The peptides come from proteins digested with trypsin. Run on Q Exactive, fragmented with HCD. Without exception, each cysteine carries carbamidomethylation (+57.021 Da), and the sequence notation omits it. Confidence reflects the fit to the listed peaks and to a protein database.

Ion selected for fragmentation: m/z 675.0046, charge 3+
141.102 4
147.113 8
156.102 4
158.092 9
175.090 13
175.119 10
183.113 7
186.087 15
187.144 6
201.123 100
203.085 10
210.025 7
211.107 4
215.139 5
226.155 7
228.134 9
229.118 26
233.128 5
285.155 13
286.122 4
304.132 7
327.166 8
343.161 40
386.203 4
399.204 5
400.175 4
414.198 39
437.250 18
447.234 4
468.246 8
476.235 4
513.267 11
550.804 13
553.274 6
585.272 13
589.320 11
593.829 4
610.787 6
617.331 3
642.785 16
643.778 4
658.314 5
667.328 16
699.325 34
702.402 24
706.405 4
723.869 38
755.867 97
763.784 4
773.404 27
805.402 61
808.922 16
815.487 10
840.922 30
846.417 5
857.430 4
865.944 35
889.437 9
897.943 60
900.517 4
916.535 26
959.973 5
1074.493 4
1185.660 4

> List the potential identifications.
DINAVLIDM[Oxidation]ERQGDVYR, near certain

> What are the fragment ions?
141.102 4 none
147.113 8 none
156.102 4 none
158.092 9 y1-NH3+
175.090 13 none
175.119 10 y1+
183.113 7 none
186.087 15 int. NA
187.144 6 none
201.123 100 a2+
203.085 10 none
210.025 7 none
211.107 4 b2-H2O+
215.139 5 none
226.155 7 none
228.134 9 int. IN
229.118 26 b2+
233.128 5 none
285.155 13 int. NAV
286.122 4 none
304.132 7 none
327.166 8 none
343.161 40 b3+
386.203 4 a4+
399.204 5 none
400.175 4 none
414.198 39 b4+
437.250 18 y3+
447.234 4 y7++
468.246 8 none
476.235 4 none
513.267 11 b5+
550.804 13 none
553.274 6 y9-CH4SO++
585.272 13 y9++
589.320 11 none
593.829 4 none
610.787 6 y10-CH4SO++
617.331 3 none
642.785 16 y10++
643.778 4 none
658.314 5 none
667.328 16 y11-CH4SO++
699.325 34 y11++
702.402 24 none
706.405 4 none
723.869 38 y12-CH4SO++
755.867 97 y12++
763.784 4 none
773.404 27 y13-CH4SO++
805.402 61 y13++
808.922 16 y14-CH4SO++
815.487 10 none
840.922 30 y14++
846.417 5 none
857.430 4 none
865.944 35 y15-CH4SO++
889.437 9 y15-NH3++
897.943 60 y15++
900.517 4 none
916.535 26 none
959.973 5 none
1074.493 4 none
1185.660 4 none

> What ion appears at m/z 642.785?
The ion observed at m/z 642.785 is y10++. It represents the last 10 residues (DMERQGDVYR), charge 2+.